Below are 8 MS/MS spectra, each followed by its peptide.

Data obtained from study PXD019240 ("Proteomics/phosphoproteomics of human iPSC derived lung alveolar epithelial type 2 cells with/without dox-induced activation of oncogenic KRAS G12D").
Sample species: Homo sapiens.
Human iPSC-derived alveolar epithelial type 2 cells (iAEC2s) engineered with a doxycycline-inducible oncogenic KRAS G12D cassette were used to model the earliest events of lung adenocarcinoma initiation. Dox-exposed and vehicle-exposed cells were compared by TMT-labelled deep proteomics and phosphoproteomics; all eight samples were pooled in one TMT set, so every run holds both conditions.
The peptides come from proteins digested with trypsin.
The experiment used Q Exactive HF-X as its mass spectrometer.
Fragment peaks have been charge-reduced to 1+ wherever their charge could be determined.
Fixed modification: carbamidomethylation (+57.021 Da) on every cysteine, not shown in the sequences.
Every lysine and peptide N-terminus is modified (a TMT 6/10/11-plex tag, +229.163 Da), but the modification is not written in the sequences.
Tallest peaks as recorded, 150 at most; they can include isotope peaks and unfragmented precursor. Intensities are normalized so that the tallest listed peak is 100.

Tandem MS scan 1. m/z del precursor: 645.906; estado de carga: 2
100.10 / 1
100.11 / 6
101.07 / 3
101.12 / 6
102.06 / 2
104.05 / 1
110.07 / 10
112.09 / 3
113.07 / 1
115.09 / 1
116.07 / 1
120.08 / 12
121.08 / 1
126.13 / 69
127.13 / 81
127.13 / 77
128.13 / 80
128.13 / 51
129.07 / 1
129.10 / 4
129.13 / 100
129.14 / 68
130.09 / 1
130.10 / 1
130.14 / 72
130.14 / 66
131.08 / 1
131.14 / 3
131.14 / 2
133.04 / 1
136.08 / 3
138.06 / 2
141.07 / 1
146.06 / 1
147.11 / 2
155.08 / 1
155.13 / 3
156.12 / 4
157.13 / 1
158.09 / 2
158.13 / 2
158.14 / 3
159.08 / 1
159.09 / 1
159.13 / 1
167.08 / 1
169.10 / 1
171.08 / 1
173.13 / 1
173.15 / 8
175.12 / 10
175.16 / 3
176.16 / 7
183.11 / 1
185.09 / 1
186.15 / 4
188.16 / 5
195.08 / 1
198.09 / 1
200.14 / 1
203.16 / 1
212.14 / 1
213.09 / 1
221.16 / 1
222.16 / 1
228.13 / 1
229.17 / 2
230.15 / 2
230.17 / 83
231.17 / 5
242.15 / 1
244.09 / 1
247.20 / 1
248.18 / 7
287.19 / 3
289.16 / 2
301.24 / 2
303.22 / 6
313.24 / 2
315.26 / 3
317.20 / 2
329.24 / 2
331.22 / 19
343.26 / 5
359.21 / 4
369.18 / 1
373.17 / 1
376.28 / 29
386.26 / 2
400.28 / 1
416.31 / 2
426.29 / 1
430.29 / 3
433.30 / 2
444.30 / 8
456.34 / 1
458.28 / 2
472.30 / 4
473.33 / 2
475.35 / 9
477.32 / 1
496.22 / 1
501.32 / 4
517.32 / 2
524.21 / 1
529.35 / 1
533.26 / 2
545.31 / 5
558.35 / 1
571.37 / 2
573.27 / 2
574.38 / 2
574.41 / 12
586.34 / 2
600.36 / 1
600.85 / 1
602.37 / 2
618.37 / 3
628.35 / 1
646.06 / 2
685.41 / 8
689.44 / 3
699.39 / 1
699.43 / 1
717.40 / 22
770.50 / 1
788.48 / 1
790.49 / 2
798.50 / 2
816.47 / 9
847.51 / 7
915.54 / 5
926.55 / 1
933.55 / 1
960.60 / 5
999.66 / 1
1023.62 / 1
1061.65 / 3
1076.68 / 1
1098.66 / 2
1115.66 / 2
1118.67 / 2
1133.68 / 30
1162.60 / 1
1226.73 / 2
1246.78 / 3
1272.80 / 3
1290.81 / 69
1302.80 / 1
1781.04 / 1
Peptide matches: {"TLGTDVVK": 0.99}
Modified residues: only the fixed ones
Bond coverage: 7 of 7
Labelled peaks: 129.13 tag reporter, 230.17 cleaved tag, 127.13 tag reporter, 128.13 tag reporter, 127.13 tag reporter, 130.14 tag reporter, 126.13 tag reporter, 1290.81 precursor, 129.14 tag reporter, 130.14 tag reporter, 128.13 tag reporter, 376.28 y_1, 717.40 b_5, 331.22 b_1, 574.41 y_3, 816.47 b_6, 475.35 y_2, 444.30 b_2, 847.51 y_6, 303.22 a_1, 915.54 b_7, 231.17 cleaved tag iso1, 960.60 y_7, 501.32 b_3, 131.14 tag reporter, 689.44 y_4, 416.31 a_2, 131.14 tag reporter, 602.37 b_4, 790.49 y_5, 473.33 a_3, 574.38 a_4, 426.29 b_2-H2O, 699.39 b_5-H2O, 373.17 internal-GTDV, 788.48 a_6

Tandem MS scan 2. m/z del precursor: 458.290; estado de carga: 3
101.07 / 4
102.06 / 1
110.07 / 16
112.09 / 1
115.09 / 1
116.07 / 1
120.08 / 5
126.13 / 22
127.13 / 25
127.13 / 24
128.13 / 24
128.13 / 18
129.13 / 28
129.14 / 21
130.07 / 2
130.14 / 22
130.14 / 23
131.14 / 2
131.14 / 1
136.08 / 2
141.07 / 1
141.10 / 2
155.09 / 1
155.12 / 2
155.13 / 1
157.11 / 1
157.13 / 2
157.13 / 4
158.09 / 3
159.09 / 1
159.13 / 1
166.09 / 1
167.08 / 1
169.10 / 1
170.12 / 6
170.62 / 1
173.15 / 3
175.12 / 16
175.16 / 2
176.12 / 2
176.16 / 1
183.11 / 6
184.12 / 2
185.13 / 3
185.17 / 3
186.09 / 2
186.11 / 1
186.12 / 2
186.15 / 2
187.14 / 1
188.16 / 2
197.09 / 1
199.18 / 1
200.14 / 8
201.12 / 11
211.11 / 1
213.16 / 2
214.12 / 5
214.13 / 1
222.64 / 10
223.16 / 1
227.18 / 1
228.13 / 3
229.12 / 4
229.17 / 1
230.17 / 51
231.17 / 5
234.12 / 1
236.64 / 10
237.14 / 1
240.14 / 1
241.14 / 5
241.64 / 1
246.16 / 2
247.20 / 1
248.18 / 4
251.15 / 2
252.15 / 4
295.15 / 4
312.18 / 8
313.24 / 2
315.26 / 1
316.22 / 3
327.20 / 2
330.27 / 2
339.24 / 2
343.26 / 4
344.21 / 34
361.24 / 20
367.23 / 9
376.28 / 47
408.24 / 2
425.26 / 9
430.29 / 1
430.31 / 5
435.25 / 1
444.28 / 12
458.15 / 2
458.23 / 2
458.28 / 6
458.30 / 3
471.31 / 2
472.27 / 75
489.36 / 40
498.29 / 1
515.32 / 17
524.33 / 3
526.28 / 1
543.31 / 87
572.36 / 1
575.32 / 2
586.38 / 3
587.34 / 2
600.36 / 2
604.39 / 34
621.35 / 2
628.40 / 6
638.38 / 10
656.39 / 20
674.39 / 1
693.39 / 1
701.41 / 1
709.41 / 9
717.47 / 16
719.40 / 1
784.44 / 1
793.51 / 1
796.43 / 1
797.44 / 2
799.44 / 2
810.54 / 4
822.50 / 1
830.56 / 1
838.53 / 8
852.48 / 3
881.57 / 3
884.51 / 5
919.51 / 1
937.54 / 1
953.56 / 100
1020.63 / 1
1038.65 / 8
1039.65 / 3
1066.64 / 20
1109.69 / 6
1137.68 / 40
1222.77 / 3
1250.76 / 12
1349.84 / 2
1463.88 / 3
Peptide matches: {"NQAILDLK": 0.99}
Modified residues: only the fixed ones
Bond coverage: 7 of 7
Labelled peaks: 543.31 b_3, 472.27 b_2, 230.17 cleaved tag, 376.28 y_1, 489.36 y_2, 344.21 b_1, 604.39 y_3, 129.13 tag reporter, 127.13 tag reporter, 128.13 tag reporter, 127.13 tag reporter, 130.14 tag reporter, 130.14 tag reporter, 126.13 tag reporter, 129.14 tag reporter, 656.39 b_4, 128.13 tag reporter, 515.32 a_3, 717.47 y_4, 444.28 a_2, 201.12 internal-LD-CO, 628.40 a_4, 231.17 cleaved tag iso1, 884.51 b_6, 229.12 internal-LD, 157.13 internal-AI-CO, 101.07 imm(Q), 316.22 a_1, 185.13 internal-AI, 586.38 y_3-H2O, 131.14 tag reporter, 199.18 internal-IL-CO, 526.28 b_3-NH3, 830.56 y_5, 131.14 tag reporter, 227.18 internal-IL

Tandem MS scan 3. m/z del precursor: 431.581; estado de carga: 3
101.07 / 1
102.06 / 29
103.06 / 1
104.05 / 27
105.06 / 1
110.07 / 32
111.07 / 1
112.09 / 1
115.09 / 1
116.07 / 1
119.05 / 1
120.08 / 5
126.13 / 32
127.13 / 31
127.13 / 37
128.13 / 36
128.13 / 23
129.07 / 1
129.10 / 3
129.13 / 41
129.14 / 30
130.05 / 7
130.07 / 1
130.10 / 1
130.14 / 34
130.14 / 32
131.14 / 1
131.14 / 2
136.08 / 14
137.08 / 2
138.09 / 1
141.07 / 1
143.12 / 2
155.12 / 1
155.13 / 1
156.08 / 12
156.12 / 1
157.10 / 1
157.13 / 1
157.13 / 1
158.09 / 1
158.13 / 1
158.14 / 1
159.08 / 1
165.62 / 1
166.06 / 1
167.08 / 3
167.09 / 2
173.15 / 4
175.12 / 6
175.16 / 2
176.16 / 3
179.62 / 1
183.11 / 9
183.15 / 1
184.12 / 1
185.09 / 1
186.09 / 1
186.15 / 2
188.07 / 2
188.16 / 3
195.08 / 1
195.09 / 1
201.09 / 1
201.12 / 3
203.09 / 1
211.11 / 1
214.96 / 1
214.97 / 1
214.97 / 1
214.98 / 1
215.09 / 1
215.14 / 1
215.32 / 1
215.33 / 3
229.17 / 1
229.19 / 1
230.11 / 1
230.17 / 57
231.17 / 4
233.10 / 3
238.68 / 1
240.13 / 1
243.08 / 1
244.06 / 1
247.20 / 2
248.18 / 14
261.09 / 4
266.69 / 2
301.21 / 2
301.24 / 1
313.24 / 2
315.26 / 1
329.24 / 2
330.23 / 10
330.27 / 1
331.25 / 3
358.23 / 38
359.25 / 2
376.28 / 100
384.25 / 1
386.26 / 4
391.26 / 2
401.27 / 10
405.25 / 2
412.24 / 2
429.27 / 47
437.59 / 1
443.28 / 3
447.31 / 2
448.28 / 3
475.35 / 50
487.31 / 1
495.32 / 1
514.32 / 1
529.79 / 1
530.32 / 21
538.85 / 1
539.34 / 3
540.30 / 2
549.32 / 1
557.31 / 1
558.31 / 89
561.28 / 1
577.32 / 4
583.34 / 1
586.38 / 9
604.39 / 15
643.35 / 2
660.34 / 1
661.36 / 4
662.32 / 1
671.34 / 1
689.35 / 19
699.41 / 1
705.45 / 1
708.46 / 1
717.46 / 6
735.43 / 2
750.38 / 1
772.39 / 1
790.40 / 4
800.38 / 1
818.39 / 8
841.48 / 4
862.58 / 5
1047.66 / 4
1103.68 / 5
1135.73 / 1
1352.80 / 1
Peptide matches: {"QAEMEVK": 0.99}
Modified residues: only the fixed ones
Bond coverage: 6 of 6
Labelled peaks: 376.28 y_1, 558.31 b_3, 230.17 cleaved tag, 475.35 y_2, 429.27 b_2, 129.13 tag reporter, 358.23 b_1, 127.13 tag reporter, 128.13 tag reporter, 130.14 tag reporter, 130.14 tag reporter, 126.13 tag reporter, 127.13 tag reporter, 129.14 tag reporter, 102.06 imm(E), 104.05 imm(M), 128.13 tag reporter, 530.32 a_3, 689.35 b_4, 604.39 y_3, 330.23 a_1, 401.27 a_2, 586.38 y_3-H2O, 818.39 b_5, 661.36 a_4, 790.40 a_5, 231.17 cleaved tag iso1, 261.09 internal-EM, 233.10 internal-EM-CO, 735.43 y_4, 359.25 y_1-NH3, 412.24 b_2-NH3, 540.30 b_3-H2O, 131.14 tag reporter, 131.14 tag reporter, 671.34 b_4-H2O, 243.08 internal-EM-H2O, 103.06 imm(E) iso1, 105.06 imm(M) iso1, 201.09 internal-AE, 101.07 imm(Q), 800.38 b_5-H2O

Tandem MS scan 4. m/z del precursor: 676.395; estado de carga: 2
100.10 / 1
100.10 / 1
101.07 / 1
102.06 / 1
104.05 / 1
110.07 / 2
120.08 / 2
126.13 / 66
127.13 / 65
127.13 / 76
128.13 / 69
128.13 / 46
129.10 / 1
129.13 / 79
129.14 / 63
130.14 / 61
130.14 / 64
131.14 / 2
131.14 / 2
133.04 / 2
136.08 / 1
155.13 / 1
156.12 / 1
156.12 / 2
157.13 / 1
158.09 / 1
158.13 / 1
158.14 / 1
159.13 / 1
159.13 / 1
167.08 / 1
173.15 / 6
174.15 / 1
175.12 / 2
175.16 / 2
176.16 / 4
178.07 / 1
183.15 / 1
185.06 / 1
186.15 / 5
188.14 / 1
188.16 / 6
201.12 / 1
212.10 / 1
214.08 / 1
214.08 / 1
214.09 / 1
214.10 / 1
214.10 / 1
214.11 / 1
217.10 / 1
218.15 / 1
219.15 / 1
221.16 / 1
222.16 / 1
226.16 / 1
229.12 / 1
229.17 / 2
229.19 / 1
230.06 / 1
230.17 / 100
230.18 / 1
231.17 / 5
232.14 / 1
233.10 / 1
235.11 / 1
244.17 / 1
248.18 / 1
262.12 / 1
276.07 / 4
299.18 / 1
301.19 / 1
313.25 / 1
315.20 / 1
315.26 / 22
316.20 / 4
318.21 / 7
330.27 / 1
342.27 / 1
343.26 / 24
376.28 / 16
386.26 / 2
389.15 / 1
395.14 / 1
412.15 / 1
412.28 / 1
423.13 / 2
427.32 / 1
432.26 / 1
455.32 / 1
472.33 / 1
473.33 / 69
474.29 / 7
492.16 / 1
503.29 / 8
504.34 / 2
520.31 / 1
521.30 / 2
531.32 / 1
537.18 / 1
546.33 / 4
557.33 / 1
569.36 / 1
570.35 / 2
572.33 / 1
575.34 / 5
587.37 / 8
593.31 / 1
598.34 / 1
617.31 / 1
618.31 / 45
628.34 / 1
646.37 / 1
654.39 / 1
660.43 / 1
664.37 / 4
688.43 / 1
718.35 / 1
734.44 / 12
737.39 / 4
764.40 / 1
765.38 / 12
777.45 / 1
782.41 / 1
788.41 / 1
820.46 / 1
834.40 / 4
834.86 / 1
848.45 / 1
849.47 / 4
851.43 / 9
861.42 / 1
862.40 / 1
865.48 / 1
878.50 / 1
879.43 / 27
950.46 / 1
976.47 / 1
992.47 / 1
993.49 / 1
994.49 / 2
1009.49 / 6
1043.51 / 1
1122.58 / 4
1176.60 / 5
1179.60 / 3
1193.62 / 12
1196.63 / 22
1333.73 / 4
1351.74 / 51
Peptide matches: {"LMTICQK": 0.90}
Modified residues: only the fixed ones
Bond coverage: 6 of 6
Labelled peaks: 230.17 cleaved tag, 129.13 tag reporter, 127.13 tag reporter, 128.13 tag reporter, 126.13 tag reporter, 127.13 tag reporter, 130.14 tag reporter, 129.14 tag reporter, 130.14 tag reporter, 128.13 tag reporter, 343.26 b_1, 315.26 a_1, 376.28 y_1, 474.29 b_2, 231.17 cleaved tag iso1, 575.34 b_3, 664.37 y_3, 131.14 tag reporter, 133.04 imm(C(cam)), 504.34 y_2, 131.14 tag reporter, 688.43 b_4, 878.50 y_5, 848.45 b_5, 777.45 y_4, 557.33 b_3-H2O, 660.43 a_4, 820.46 a_5, 101.07 imm(Q), 104.05 imm(M)

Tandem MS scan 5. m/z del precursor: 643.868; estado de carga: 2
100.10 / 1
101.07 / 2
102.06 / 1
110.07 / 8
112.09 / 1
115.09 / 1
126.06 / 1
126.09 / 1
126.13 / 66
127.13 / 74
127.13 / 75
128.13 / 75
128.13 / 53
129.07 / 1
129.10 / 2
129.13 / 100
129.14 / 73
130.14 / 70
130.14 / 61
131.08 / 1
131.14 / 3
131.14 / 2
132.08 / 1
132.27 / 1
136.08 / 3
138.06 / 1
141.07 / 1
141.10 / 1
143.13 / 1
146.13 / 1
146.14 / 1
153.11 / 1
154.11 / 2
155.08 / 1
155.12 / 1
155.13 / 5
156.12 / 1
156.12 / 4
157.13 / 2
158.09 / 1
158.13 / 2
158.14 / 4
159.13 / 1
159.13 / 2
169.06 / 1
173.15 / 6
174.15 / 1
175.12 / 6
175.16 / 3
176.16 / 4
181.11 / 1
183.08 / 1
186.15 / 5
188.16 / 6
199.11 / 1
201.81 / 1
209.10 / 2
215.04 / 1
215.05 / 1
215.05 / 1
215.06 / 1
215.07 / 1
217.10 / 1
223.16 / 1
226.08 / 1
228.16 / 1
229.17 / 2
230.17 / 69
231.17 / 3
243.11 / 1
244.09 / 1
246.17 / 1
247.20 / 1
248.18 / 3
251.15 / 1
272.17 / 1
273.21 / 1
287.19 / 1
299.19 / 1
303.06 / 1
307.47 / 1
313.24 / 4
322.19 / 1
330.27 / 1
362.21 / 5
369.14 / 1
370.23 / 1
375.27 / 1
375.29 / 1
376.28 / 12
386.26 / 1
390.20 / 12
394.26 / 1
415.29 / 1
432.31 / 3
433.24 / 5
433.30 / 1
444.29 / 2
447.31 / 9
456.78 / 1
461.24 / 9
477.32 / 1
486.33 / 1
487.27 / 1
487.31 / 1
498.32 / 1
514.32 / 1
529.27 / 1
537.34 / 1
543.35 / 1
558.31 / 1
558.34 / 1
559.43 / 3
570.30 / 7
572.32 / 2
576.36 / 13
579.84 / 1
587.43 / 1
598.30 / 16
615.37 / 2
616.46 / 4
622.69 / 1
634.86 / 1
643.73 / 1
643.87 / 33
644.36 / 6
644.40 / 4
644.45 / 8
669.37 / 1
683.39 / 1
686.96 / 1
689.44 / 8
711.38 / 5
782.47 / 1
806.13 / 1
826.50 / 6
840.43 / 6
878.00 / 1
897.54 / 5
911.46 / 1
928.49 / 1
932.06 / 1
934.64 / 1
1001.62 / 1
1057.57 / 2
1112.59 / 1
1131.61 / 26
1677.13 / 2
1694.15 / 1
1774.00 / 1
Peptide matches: {"CAHIEAK": 0.99}
Modified residues: only the fixed ones
Bond coverage: 6 of 6
Labelled peaks: 129.13 tag reporter, 128.13 tag reporter, 127.13 tag reporter, 127.13 tag reporter, 129.14 tag reporter, 130.14 tag reporter, 230.17 cleaved tag, 126.13 tag reporter, 130.14 tag reporter, 128.13 tag reporter, 643.87 precursor++, 598.30 b_3, 576.36 y_3, 390.20 b_1, 376.28 y_1, 447.31 y_2, 461.24 b_2, 110.07 imm(H), 689.44 y_4, 570.30 a_3, 840.43 b_5, 826.50 y_5, 362.21 a_1, 711.38 b_4, 433.24 a_2, 897.54 y_6, 131.14 tag reporter, 231.17 cleaved tag iso1, 131.14 tag reporter, 683.39 a_4, 558.34 y_3-H2O, 102.06 imm(E), 911.46 b_6, 322.19 internal-AHI, 634.86 precursor-H2O++

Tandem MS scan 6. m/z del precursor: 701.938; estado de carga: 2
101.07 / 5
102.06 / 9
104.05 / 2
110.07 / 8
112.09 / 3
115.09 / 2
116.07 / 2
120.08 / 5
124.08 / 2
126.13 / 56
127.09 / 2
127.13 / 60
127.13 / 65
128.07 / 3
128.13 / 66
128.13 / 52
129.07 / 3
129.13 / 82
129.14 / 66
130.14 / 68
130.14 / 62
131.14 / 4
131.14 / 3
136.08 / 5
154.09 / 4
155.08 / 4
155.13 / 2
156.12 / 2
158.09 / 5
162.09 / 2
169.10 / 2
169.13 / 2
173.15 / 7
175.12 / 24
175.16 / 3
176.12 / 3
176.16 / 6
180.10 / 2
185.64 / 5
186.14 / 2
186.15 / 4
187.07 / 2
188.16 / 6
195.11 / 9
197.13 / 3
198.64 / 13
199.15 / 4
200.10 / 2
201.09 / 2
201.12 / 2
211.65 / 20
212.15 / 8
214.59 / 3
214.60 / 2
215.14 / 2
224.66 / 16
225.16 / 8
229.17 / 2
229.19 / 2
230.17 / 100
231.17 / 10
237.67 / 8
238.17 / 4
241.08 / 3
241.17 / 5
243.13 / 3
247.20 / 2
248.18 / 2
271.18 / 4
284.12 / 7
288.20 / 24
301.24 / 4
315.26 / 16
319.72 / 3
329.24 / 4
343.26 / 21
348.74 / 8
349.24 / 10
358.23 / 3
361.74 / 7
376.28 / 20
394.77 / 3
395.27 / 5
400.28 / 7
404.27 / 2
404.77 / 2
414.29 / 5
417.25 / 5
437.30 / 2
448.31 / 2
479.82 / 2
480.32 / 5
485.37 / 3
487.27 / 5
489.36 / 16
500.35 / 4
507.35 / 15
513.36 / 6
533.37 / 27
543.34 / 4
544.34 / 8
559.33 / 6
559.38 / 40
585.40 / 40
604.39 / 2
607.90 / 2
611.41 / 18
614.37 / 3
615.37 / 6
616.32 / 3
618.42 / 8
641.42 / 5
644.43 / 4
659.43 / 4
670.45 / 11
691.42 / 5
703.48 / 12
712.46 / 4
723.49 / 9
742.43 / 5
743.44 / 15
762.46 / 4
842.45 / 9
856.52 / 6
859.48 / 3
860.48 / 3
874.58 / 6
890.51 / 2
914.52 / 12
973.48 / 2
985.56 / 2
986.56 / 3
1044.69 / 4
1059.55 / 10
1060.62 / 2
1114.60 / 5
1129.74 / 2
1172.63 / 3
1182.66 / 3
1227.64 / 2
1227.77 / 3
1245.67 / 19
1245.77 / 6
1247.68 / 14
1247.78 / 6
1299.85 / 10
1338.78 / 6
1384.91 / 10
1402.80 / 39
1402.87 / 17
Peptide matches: {"LGLQASDIK": 0.90}
Modified residues: only the fixed ones
Bond coverage: 8 of 8
Labelled peaks: 230.17 cleaved tag, 129.13 tag reporter, 130.14 tag reporter, 128.13 tag reporter, 129.14 tag reporter, 127.13 tag reporter, 130.14 tag reporter, 127.13 tag reporter, 126.13 tag reporter, 128.13 tag reporter, 343.26 b_1, 376.28 y_1, 1402.87 precursor, 489.36 y_2, 315.26 a_1, 914.52 b_7, 231.17 cleaved tag iso1, 400.28 b_2, 513.36 b_3, 641.42 b_4, 691.42 y_4, 101.07 imm(Q), 131.14 tag reporter, 712.46 b_5, 762.46 y_5, 485.37 a_3, 131.14 tag reporter, 1060.62 y_8, 604.39 y_3, 890.51 y_6

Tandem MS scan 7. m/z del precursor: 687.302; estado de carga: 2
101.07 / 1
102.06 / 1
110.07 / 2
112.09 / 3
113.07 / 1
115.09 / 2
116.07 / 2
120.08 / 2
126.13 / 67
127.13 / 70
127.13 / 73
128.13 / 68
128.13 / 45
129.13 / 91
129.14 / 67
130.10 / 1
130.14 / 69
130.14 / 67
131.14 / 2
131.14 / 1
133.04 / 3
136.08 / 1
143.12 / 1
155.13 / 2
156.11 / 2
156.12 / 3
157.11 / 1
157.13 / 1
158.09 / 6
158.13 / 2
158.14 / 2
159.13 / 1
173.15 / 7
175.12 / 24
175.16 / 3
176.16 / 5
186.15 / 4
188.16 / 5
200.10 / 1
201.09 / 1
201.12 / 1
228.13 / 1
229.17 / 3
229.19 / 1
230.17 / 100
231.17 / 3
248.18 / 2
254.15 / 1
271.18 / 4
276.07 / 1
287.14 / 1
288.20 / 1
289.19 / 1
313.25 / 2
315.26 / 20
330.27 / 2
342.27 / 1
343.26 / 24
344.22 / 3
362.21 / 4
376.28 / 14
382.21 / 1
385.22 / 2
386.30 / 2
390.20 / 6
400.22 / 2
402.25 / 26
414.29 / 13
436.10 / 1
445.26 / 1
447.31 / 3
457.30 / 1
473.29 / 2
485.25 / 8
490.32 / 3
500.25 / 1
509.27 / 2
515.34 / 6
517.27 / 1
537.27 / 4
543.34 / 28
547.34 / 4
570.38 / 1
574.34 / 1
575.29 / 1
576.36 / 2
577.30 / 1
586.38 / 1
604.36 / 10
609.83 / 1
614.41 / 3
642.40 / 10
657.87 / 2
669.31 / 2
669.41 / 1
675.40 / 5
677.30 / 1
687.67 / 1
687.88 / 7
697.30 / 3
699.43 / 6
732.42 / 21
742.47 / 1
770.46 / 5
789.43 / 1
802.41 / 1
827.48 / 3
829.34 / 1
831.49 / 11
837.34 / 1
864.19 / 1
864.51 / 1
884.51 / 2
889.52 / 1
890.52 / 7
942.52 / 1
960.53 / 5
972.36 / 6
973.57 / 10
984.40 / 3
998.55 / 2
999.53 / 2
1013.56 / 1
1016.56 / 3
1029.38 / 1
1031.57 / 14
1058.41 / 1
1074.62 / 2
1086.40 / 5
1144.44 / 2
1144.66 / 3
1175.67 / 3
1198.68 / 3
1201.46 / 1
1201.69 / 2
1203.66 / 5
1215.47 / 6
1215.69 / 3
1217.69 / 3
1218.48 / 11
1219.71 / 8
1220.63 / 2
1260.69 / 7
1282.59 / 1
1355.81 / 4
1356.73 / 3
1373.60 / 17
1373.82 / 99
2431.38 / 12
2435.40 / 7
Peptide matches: {"CFCCDGGLR": 0.90}
Modified residues: only the fixed ones
Bond coverage: 8 of 8
Labelled peaks: 230.17 cleaved tag, 129.13 tag reporter, 127.13 tag reporter, 127.13 tag reporter, 130.14 tag reporter, 128.13 tag reporter, 130.14 tag reporter, 129.14 tag reporter, 126.13 tag reporter, 128.13 tag reporter, 402.25 y_4, 175.12 y_1, 1373.60 precursor, 158.09 y_1-NH3, 972.36 b_5, 390.20 b_1, 1086.40 b_7, 362.21 a_1, 271.18 y_2-NH3, 537.27 b_2, 231.17 cleaved tag iso1, 112.09 imm(R-NH3), 697.30 b_3, 984.40 y_8, 133.04 imm(C(cam)), 669.31 a_3, 385.22 y_4-NH3, 509.27 a_2, 131.14 tag reporter, 120.08 imm(F), 1029.38 b_6, 288.20 y_2, 131.14 tag reporter, 837.34 y_7, 517.27 y_5, 1058.41 a_7, 677.30 y_6, 157.11 y_1-H2O, 500.25 y_5-NH3

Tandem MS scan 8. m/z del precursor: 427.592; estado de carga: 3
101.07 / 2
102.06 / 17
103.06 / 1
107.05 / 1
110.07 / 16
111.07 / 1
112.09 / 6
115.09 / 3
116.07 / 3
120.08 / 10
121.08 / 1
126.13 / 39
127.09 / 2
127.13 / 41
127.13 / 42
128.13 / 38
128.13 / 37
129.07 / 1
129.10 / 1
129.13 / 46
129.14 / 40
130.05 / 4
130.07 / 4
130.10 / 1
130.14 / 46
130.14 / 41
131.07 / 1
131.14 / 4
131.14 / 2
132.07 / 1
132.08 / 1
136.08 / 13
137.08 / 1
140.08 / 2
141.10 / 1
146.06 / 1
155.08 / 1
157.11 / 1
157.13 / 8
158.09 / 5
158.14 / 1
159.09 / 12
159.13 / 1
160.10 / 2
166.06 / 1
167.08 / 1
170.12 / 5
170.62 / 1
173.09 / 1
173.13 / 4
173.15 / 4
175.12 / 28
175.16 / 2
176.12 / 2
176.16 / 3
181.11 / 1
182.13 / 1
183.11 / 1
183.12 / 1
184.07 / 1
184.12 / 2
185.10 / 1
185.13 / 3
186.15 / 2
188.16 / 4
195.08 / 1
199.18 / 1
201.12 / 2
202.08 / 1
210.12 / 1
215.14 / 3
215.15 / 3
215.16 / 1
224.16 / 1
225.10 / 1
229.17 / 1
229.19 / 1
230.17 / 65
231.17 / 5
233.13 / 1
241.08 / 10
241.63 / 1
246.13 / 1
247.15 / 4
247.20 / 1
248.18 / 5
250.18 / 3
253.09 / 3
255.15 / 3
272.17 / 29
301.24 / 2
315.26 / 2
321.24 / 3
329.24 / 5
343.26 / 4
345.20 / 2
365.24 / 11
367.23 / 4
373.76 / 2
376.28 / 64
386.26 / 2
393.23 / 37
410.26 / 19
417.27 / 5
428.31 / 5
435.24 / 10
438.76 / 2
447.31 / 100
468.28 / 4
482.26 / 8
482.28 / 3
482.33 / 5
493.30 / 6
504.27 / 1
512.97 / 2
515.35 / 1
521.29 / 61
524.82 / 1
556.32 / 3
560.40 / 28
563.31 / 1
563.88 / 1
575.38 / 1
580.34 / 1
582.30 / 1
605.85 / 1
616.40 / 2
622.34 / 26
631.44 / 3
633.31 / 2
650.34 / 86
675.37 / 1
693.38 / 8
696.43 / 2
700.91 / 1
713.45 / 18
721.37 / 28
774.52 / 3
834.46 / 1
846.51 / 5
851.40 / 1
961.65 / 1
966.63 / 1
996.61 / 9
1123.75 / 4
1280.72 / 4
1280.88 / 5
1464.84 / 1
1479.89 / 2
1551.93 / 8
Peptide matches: {"YQEALAK": 0.99}
Modified residues: only the fixed ones
Bond coverage: 6 of 6
Labelled peaks: 447.31 y_2, 650.34 b_3, 230.17 cleaved tag, 376.28 y_1, 521.29 b_2, 130.14 tag reporter, 129.13 tag reporter, 127.13 tag reporter, 130.14 tag reporter, 127.13 tag reporter, 129.14 tag reporter, 126.13 tag reporter, 128.13 tag reporter, 393.23 b_1, 128.13 tag reporter, 721.37 b_4, 560.40 y_3, 622.34 a_3, 102.06 imm(E), 136.08 imm(Y), 365.24 a_1, 157.13 internal-AL-CO, 693.38 a_4, 493.30 a_2, 231.17 cleaved tag iso1, 131.14 tag reporter, 631.44 y_4, 185.13 internal-AL, 131.14 tag reporter, 101.07 imm(Q), 633.31 b_3-NH3, 504.27 b_2-NH3, 158.14 internal-AL-CO iso1, 137.08 imm(Y) iso1, 224.16 y_2++, 834.46 b_5, 103.06 imm(E) iso1